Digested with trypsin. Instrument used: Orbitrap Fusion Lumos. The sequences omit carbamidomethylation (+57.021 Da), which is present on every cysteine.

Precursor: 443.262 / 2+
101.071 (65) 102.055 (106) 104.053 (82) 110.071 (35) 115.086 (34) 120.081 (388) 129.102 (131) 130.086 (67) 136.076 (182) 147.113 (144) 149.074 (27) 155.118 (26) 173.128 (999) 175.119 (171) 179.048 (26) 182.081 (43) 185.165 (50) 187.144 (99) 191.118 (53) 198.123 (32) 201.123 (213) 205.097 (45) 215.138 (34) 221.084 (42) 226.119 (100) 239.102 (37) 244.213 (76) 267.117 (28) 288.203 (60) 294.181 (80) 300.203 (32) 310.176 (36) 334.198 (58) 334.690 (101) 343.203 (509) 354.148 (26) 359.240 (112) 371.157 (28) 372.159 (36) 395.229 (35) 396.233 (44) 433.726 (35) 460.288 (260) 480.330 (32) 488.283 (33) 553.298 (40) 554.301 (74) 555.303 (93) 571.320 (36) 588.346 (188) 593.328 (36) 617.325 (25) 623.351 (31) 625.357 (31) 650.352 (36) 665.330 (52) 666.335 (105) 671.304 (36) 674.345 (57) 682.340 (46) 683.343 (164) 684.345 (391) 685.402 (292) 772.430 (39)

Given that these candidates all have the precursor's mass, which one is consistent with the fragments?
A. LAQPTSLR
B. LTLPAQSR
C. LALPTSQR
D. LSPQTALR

LSPQTALR, labeled D.

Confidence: 99%
Fragment assignments: 175.119 -> y1; 288.203 -> y2; 359.240 -> y3; 460.288 -> y4; 588.346 -> y5; 685.402 -> y6; 343.203 -> y6²⁺; 772.430 -> y7; 201.123 -> b2; 571.320 -> y5-NH3; 334.198 -> y6-H2O²⁺; 334.690 -> y6-NH3²⁺; 173.128 -> a2; 198.123 -> internal PQ-CO; 226.119 -> internal PQ; 101.071 -> imm(Q)